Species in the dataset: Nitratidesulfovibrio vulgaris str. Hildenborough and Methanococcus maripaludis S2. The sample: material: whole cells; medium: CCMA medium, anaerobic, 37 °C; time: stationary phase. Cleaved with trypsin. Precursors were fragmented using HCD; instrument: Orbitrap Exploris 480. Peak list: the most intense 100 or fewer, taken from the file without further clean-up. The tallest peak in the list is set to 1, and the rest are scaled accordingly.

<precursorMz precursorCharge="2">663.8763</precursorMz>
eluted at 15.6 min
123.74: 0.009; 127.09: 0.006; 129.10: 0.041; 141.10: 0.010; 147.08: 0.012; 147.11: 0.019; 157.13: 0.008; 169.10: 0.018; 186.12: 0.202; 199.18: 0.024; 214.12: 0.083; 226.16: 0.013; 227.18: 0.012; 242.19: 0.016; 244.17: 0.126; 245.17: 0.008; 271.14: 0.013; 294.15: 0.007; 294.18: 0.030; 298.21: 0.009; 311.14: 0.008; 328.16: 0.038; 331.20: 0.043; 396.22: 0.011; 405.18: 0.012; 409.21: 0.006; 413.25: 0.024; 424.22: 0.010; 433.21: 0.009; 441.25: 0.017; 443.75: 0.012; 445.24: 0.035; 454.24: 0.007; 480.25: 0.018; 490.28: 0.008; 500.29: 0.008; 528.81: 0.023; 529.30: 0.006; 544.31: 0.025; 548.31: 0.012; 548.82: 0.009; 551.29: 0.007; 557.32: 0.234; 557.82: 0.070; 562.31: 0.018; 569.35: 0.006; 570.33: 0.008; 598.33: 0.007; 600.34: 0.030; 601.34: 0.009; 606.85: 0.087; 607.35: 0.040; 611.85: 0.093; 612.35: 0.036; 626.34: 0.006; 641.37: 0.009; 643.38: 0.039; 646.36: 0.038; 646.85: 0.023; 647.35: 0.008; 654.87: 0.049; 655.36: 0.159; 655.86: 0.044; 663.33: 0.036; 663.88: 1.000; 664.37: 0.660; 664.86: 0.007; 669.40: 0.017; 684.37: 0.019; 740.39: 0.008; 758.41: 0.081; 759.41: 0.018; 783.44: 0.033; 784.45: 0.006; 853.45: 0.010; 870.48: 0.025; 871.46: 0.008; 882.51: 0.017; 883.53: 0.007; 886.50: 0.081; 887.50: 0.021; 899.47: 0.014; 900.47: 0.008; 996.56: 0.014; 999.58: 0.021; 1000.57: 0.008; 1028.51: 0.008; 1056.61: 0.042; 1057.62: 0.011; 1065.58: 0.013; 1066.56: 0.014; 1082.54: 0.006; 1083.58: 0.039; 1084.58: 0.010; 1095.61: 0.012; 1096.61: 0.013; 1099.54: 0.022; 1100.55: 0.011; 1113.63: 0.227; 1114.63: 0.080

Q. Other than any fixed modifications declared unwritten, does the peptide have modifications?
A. Nope.

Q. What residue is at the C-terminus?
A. That is lysine (K).

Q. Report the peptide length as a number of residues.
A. It contains 13 residues.

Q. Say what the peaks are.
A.
- 129.10: y1-H2O
- 147.11: y1
- 186.12: a2
- 214.12: b2
- 226.16: y2-H2O
- 242.19: int. LK
- 244.17: y2
- 245.17: y2 iso1
- 271.14: b3
- 311.14: b4-NH3
- 328.16: b4
- 331.20: y3
- 413.25: a5
- 424.22: b5-NH3
- 441.25: b5
- 443.75: y8++
- 445.24: y4
- 500.29: y9++
- 528.81: y10++
- 529.30: y10++ iso1
- 544.31: y5
- 548.31: y11-H2O++
- 557.32: y11++
- 557.82: y11++ iso1
- 606.85: y12++
- 607.35: y12++ iso1
- 643.38: y6
- 654.87: precursor-H2O++
- 655.36: precursor-NH3++
- 655.86: precursor-NH3++ iso1
- 663.88: precursor++
- 664.37: precursor++ iso1
- 684.37: b7
- 740.39: y7-H2O
- 758.41: y7
- 759.41: y7 iso1
- 783.44: b8
- 784.45: b8 iso1
- 882.51: b9
- 886.50: y8
- 887.50: y8 iso1
- 996.56: b10
- 999.58: y9
- 1056.61: y10
- 1057.62: y10 iso1
- 1065.58: b11-H2O
- 1066.56: b11-NH3
- 1083.58: b11
- 1084.58: b11 iso1
- 1095.61: y11-H2O
- 1096.61: y11-NH3
- 1113.63: y11
- 1114.63: y11 iso1

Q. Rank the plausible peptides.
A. NVGGLKDVVNSPK
Posterior probability: 0.99
Probably co-isolated: LLAENGQPADAVK (2+, m/z 663.36): b2 227.18, b3 298.21, y6 600.34, y9 899.47, y10 1028.51, y11 1099.54